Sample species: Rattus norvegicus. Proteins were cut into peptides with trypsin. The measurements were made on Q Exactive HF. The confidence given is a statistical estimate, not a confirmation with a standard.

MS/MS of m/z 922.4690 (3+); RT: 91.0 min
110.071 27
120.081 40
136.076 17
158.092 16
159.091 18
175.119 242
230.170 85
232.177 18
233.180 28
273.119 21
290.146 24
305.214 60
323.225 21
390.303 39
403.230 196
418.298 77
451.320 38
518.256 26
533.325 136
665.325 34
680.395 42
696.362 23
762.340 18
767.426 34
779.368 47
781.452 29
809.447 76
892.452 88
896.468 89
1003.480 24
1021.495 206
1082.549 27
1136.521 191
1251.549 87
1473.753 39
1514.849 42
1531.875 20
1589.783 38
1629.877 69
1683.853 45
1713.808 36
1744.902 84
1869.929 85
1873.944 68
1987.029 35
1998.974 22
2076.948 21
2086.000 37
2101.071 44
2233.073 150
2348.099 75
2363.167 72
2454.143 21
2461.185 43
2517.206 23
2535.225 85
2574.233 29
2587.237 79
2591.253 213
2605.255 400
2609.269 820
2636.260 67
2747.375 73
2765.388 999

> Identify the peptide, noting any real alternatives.
* [+304.2071]-IDFSEWK[+304.2071]DDELNFDLDR	confident

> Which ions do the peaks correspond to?
precursor 2765.388
y(1) 175.119
y(8) 1021.495
y(3) 403.230
y(9) 1136.521
y(15) 2233.073
b(2) 533.325
b(5) 896.468
y(7) 892.452
y(10) 1251.549
y(12) 1869.929
b(9) 1744.902
b(1) 418.298
y(16) 2348.099
b(14) 2363.167
b(8) 1629.877
b(10) 1873.944
intact tag 305.214
y(6) 779.368
y(11) 1683.853
b(12) 2101.071
b(7) 1514.849
b(3) 680.395
imm. F 120.081
a(1) 390.303
y(14) 2086.000
b(11) 1987.029
y(5) 665.325
b(4) 767.426
b(16)-NH3 2574.233
b(6) 1082.549
y(4) 518.256
y(2) 290.146
y(8)-H2O 1003.480
y(13) 1998.974
y(2)-NH3 273.119
imm. W 159.091
y(6)-NH3 762.340
y(1)-NH3 158.092